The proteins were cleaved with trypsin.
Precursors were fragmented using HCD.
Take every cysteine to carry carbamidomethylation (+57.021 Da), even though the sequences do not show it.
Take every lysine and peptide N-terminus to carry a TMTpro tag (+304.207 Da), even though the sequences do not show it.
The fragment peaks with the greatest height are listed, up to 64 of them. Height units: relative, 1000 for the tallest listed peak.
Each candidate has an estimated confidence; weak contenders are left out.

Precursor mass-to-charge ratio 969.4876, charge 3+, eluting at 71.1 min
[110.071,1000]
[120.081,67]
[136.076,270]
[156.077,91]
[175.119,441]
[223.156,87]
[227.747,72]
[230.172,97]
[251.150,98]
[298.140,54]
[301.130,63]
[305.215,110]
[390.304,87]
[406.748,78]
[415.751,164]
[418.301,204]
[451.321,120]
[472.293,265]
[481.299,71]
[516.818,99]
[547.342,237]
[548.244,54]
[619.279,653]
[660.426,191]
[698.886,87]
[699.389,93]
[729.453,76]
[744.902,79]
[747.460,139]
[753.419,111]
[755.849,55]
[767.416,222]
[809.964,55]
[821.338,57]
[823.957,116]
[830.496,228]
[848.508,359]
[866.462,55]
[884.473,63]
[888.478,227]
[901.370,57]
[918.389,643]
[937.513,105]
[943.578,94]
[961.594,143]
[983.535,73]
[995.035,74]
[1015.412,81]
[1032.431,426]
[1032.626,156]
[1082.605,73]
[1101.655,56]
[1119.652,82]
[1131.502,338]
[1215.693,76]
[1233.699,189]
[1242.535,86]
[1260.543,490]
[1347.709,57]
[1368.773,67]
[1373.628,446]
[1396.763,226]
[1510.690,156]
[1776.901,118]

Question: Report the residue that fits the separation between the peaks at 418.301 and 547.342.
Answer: With a residue mass of 129.043, glutamate (E) matches the gap of 129.041.

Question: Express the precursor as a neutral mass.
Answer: A neutral mass of 2905.441 Da follows from (m/z − 1.00728) × 3.

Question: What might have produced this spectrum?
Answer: IEISTIASNYHLEVNPSDAGNSDR
Confidence: very strong

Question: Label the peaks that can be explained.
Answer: y1+ +R 175.119, y5+ 548.244, y6+ +A 619.279, y8+ +SD 821.338, y9+ +P 918.389, y10+ +N 1032.431, y11+ +V 1131.502, y12+ +E 1260.543, y13+ +L 1373.628, y14+ +H 1510.690, y14++ 755.849, b1+ +I 418.301, b2+ +E 547.342, b3+ +I 660.426, b4+ +S 747.460, b5+ +T 848.508, b6+ +I 961.594, b7+ +A 1032.626, b8+ +S 1119.652, b9+ +N 1233.699, b10+ +Y 1396.763, b11++ +H 767.416, b12++ +L 823.957, b13++ +E 888.478, b15++ +VN 995.035, y9-NH3+ 901.370, y10-NH3+ 1015.412, y12-H2O+ 1242.535, b4-H2O+ 729.453, b5-H2O+ 830.496, b6-H2O+ 943.578, b8-H2O+ 1101.655, b9-H2O+ 1215.693, a1+ 390.304, a10+ 1368.773, int. HL-CO 223.156, int. HL 251.150, int. YH 301.130, H immonium 110.071, Y immonium 136.076, whole tag 305.215

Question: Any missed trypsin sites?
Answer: None present.

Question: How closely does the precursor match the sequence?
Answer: The theoretical m/z is 969.4866, which gives an error of +1.1 ppm.